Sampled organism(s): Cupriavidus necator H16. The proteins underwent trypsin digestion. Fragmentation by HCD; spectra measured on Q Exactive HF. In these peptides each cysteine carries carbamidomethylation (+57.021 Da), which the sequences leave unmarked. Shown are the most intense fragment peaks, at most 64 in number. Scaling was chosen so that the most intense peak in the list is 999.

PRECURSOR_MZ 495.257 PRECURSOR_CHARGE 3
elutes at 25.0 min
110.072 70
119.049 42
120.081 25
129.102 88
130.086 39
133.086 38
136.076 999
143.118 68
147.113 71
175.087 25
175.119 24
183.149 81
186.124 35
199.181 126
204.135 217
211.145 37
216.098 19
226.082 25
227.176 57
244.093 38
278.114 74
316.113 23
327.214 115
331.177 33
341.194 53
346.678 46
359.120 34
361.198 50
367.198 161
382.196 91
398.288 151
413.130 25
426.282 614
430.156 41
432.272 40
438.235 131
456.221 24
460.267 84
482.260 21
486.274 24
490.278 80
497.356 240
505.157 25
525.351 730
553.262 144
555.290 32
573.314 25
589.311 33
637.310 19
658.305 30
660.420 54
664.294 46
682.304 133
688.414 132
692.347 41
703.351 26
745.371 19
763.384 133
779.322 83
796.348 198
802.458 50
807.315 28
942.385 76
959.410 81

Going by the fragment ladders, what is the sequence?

The neutral mass of the precursor (m/z 495.257, 3+) is 1482.749 Da.

The y ladder begins at 19.018 (water plus a proton) and is read from the C-terminus:
y1 147.113: +128.095 = K
y2 204.135: +57.022 = G
y3 367.198: +163.063 = Y
y4 438.235: +71.037 = A
y5 553.262: +115.027 = D
y6 682.304: +129.042 = E
y7 796.348: +114.044 = N
y8 959.410: +163.062 = Y
Step from the last y ion to MH+: 524.35 = a gap that this step does not resolve

For the b series, read from the N-terminus and start from a proton (1.007):
b ion 327.214: +326.207 = a gap that this step does not resolve
b ion 426.282: +99.068 = V
b ion 525.351: +99.069 = V
b ion 688.414: +163.063 = Y
b ion 802.458: +114.044 = N

Reading, N- to C-terminus: [326.207 Da]VVYNEDAYGK (unresolved stretches are given as masses).

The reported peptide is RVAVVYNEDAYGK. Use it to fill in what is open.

Gap 326.207 -> RVA (326.207)
Its calculated mass is 1482.747 Da, and the precursor gives 1482.749.

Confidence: secure
Peak assignments: imm Y = 136.08 | b5 = 525.35 | b4 = 426.28 | a5 = 497.36 | y2 = 204.14 | y7 = 796.35 | y3 = 367.20 | a4 = 398.29 | y5 = 553.26 | y6 = 682.30 | b6 = 688.41 | y4 = 438.24 | b3 = 327.21 | y1-H2O = 129.10 | y7-NH3 = 779.32 | y8 = 959.41 | y8-NH3 = 942.39 | YN internal = 278.11 | y1 = 147.11 | a6 = 660.42 | b7 = 802.46 | y6-H2O = 664.29 | NEDA internal = 430.16 | y1-NH3 = 130.09 | NE internal = 244.09 | y2-H2O = 186.12 | NED internal = 359.12 | b2-NH3^2 = 120.08 | NE-H2O internal = 226.08 | EDA internal = 316.11 | NE-CO internal = 216.10
Probably mixed in: RFGVEGGTGTGGQHM(ox)PFAR [z=4] - y1 = 175.12 | b3 = 361.20 | b4 = 460.27 | y4 = 490.28 | b5 = 589.31 | y5 = 637.31 | b7 = 703.35